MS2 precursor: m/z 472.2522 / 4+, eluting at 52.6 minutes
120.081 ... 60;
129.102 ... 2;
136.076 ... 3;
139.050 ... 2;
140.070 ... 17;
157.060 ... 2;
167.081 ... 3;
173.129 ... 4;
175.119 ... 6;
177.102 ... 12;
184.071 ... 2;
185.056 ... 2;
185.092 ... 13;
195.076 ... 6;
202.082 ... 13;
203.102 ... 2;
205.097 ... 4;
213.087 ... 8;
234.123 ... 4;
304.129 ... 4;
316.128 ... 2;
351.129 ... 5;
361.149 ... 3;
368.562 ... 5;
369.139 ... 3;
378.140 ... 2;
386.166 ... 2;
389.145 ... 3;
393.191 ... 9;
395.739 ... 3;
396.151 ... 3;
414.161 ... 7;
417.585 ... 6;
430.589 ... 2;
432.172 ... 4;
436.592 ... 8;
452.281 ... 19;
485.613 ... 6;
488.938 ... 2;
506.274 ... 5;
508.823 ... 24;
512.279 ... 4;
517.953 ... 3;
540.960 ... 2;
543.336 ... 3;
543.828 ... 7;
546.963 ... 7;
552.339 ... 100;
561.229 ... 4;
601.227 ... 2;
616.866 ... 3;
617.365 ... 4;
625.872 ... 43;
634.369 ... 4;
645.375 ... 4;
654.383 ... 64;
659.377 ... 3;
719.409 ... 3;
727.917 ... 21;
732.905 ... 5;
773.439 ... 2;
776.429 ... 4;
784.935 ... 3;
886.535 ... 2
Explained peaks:
175.12 y1+ +R
393.19 y3+ +SM
506.27 y4+ +I
634.37 y5+ +K
395.74 y6++ +R
452.28 y7++ +L
508.82 y8++ +L
552.34 y9++ +S
368.56 y9+++
625.87 y10++ +F
417.59 y10+++
654.38 y11++ +G
436.59 y11+++
727.92 y12++ +F
485.61 y12+++
784.94 y13++ +N
432.17 b4+
773.44 y6-NH3+
886.54 y7-NH3+
543.34 y9-H2O++
543.83 y9-NH3++
616.87 y10-H2O++
617.37 y10-NH3++
645.38 y11-H2O++
719.41 y12-NH3++
776.43 y13-NH3++
213.09 b2-H2O+
414.16 b4-H2O+
561.23 b5-H2O+
203.10 a2+
177.10 int FG-CO
184.07 int SN-H2O
202.08 int SN
205.10 int FG
120.08 imm F
What it could be:
  ETSNFGFSLLRKISMR | almost certain, 99%
Modifications: none | Formula: C83H136N24O24S | Calculated monoisotopic mass: 1884.9880 Da | Precursor error: -4.4 ppm | Share of listed intensity explained: 80% | Cleavages seen: 12 of 15 | From protein: Protein Z-dependent protease inhibitor (SERPINA10, Q9UK55) | Protein positions: 78-93 | Protein's organism: Homo sapiens | Measured neutral mass: 1884.980 Da | Order not shown by the fragments: E1-S3, S14-M15

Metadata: Origin (species): Homo sapiens. The peptides come from proteins digested with trypsin. Fragmented by HCD.